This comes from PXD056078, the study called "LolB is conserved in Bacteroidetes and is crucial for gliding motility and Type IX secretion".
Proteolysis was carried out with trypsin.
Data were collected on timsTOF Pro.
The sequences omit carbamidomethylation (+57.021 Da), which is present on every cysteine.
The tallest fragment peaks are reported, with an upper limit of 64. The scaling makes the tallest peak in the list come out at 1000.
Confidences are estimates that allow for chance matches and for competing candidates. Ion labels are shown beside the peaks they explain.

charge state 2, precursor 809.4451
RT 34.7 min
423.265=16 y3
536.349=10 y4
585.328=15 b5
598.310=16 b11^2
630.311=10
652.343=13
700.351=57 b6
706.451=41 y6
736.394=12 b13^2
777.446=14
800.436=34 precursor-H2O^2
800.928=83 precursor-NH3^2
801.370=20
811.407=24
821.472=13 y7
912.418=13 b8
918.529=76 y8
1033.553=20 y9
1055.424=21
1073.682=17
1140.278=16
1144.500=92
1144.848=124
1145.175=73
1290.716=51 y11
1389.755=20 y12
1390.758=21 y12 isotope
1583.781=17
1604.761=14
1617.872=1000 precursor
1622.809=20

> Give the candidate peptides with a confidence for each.
EVVKEDPN[+0.9840]GILYLK - firm